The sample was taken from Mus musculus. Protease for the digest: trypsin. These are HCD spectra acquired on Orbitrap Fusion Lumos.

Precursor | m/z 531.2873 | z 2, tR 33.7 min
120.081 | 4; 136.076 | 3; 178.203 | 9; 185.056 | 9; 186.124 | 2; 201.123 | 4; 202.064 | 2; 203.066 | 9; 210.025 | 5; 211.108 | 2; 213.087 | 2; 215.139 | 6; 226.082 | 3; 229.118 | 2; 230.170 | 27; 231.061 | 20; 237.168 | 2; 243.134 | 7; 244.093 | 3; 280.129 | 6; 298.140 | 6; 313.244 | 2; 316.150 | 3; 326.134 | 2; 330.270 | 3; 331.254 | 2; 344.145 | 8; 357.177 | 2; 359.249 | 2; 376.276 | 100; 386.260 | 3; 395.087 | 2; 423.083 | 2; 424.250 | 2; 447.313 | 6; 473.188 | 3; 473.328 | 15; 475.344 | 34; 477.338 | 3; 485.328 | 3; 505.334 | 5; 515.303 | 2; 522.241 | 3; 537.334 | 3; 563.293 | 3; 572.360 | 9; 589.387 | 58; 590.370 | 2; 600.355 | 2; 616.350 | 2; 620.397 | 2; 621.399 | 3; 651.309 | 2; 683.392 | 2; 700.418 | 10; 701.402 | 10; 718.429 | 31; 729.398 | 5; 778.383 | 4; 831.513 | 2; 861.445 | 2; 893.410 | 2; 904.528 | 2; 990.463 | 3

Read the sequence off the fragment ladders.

Precursor m/z = 531.2873, charge = 2+, neutral mass = 1060.560 Da.

Stepping through the y ions from the C-terminus, beginning from water plus a proton (19.018):
y1 376.276: +357.258 = K(+229.16)
y2 475.344: +99.068 = V
y3 589.387: +114.043 = N
y4 718.429: +129.042 = E
y5 831.513: +113.084 = L/I
Delta (MH+ - last y): 230.05 = maybe D + D

From a start of one proton (1.007), the b ions read from the N-terminal end:
b2 231.061: +230.054 = maybe D + D
b3 344.145: +113.084 = L/I
b4 473.188: +129.043 = E
(MH+ - H2O) less the final b ion: 570.37 = a gap, not read here

From these steps alone: (230.054 Da)LENVK(tmt). L is written for L/I.

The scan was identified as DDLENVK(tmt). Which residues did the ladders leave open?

- DD: calculated 230.054, observed 230.054
Total: 1060.560 Da calculated, 1060.560 Da from the precursor.

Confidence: 98%
Identified fragments: y(1) 376.276, y(2) 475.344, y(3) 589.387, y(4) 718.429, y(5) 831.513, b(2) 231.061, b(3) 344.145, b(4) 473.188, y(1)-17 359.249, y(3)-17 572.360, y(4)-18 700.418, y(4)-17 701.402, b(3)-18 326.134, a(2) 203.066, a(3) 316.150, internal-DL-28 201.123, internal-LE-28 215.139, internal-EN-18 226.082, internal-DL 229.118, internal-LE 243.134, internal-EN 244.093, internal-LEN 357.177, intact tag 230.170